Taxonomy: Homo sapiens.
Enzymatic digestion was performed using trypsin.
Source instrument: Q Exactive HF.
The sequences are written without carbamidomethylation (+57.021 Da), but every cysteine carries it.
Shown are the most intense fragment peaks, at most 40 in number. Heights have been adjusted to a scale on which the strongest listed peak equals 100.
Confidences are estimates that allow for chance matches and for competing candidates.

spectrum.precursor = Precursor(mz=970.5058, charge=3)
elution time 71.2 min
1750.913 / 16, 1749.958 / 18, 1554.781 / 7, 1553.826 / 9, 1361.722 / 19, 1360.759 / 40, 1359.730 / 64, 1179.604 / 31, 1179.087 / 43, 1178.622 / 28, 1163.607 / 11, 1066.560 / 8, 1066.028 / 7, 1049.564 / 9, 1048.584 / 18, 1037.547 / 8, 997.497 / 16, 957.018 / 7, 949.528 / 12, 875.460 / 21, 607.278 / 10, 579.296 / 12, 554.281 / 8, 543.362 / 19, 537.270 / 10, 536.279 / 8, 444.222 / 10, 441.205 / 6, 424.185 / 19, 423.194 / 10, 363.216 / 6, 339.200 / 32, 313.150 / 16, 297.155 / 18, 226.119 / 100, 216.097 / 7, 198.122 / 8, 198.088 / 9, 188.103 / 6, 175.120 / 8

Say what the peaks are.
m/z 226.119: int PQ
m/z 1359.730: y13
m/z 1178.622: y22^2
m/z 875.460: y17^2
m/z 424.185: b4-NH3
m/z 543.362: y5
m/z 1048.584: y10
m/z 1749.958: y17
m/z 297.155: int PQA
m/z 997.497: b9
m/z 313.150: b3
m/z 949.528: y9
m/z 1163.607: y11
m/z 537.270: b5-NH3
m/z 423.194: b4-H2O
m/z 444.222: int PQAF
m/z 1553.826: y15
m/z 198.088: b2-H2O
m/z 536.279: b5-H2O
m/z 175.120: y1
m/z 957.018: y18^2
m/z 216.097: b2
m/z 188.103: a2
m/z 441.205: b4

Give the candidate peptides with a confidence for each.
QSPQLPQAFYPVGHPVDVSFGDLLAAR
Conf.: 0.99

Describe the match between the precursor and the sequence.
Referenced to the computed m/z of 970.5030, the error is +2.9 ppm.

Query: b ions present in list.
b2, b3, b4 and b9.

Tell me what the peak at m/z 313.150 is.
The peak at m/z 313.150 belongs to b3, i.e. the first 3 residues (QSP), charge 1+.

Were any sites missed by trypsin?
Zero.